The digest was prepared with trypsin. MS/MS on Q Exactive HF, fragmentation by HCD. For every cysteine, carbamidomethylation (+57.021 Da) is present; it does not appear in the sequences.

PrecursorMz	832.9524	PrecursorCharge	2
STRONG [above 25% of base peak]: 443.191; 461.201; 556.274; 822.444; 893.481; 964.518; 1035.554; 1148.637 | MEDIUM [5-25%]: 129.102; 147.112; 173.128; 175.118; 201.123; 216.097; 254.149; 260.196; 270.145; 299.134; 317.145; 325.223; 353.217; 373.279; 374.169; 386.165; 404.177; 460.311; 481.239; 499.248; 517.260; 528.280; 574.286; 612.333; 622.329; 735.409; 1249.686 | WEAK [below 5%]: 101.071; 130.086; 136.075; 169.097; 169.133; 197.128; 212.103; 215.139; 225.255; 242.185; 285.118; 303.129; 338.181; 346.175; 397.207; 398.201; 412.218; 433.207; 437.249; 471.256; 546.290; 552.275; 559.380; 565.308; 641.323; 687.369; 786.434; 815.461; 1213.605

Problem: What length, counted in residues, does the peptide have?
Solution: 16 amino acid residues.

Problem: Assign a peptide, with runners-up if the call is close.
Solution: ISSQTIAAASLGQVYR (confidence 0.99)

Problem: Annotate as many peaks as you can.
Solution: {"101.07": "imm Q", "136.08": "imm Y", "173.13": "a2", "175.12": "y1", "197.13": "int(TI-H2O)", "201.12": "b2", "215.14": "int(TI)", "216.10": "int(SQ)", "270.15": "b3-H2O", "285.12": "int(SSQ-H2O)", "299.13": "int(SQT-H2O)", "303.13": "int(SSQ)", "317.15": "int(SQT)", "338.18": "y2", "398.20": "b4-H2O", "404.18": "int(SSQT)", "437.25": "y3", "499.25": "b5-H2O", "517.26": "b5", "565.31": "y4", "612.33": "b6-H2O", "622.33": "y5", "735.41": "y6", "822.44": "y7", "893.48": "y8", "964.52": "y9", "1035.55": "y10", "1148.64": "y11", "1249.69": "y12"}

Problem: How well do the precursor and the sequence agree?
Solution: The expected m/z is 832.9519, making the error +0.5 ppm.